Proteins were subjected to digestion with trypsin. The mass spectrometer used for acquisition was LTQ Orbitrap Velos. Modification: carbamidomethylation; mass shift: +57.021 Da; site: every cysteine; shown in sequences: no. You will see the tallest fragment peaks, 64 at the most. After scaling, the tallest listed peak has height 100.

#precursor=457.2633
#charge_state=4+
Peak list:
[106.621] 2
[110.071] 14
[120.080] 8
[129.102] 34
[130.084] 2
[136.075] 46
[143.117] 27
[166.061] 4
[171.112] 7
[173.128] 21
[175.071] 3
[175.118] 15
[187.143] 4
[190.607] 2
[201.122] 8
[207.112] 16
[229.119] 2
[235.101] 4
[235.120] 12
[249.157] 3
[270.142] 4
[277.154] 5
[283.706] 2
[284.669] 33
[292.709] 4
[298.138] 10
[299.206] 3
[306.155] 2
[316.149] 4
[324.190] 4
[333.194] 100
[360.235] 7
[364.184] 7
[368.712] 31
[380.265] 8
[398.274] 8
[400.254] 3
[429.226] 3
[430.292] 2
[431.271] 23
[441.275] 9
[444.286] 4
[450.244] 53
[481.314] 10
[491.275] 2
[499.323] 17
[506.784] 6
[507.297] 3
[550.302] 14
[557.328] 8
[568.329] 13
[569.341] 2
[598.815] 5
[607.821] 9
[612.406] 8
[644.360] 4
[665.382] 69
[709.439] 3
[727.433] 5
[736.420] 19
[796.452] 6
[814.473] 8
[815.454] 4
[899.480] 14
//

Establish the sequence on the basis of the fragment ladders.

In neutral form, the 4+ precursor at m/z 457.2633 has a mass of 1825.024 Da.

y series read C-terminus first; origin at water plus a proton (19.018):
y1 175.118: +156.100 = R
y3 360.235: +185.117 = possibly G + K (order not shown)
y4 431.271: +71.036 = A
y5 568.329: +137.058 = H
y6 665.382: +97.053 = P
y7 736.420: +71.038 = A
y8 899.480: +163.060 = Y
End of the y ladder to MH+: 926.55 = a gap that this step does not resolve

b series read N-terminus first; origin at a proton (1.007):
b2 171.112: +170.105 = possibly A + V, or G + L/I (order not shown)
b3 299.206: +128.094 = K
b4 398.274: +99.068 = V
b5 499.323: +101.049 = T
b6 612.406: +113.083 = L/I
b7 727.433: +115.027 = D
b8 814.473: +87.040 = S

From b 814.473, y 899.480 and the neutral mass: 113.09 = L/I

From these steps alone: <170.105>KVTLDSLYAPHA<185.117>R. L is written for L/I.

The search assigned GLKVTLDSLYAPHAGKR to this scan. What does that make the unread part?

170.105 = GL (calculated 170.106)
185.117 = GK (calculated 185.116)
Peptide mass: 1825.021 Da (calculated).

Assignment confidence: 99%
Explained peaks:
110.071	imm. H
136.075	imm. Y
143.117	a2
171.112	b2
173.128	int(VT-28)
175.118	y1
201.122	int(VT)
229.119	int(LD)
235.120	int(PH)
249.157	int(LY-28)
277.154	int(LY)
284.669	y5^2
298.138	int(LDS-18)
299.206	b3
306.155	int(APH)
316.149	int(LDS)
333.194	y6^2
360.235	y3
364.184	int(SLY)
368.712	y7^2
380.265	b4-18
398.274	b4
431.271	y4
450.244	y8^2
481.314	b5-18
499.323	b5
506.784	y9^2
550.302	y10^2
568.329	y5
598.815	y11-18^2
607.821	y11^2
612.406	b6
665.382	y6
727.433	b7
736.420	y7
796.452	b8-18
814.473	b8
899.480	y8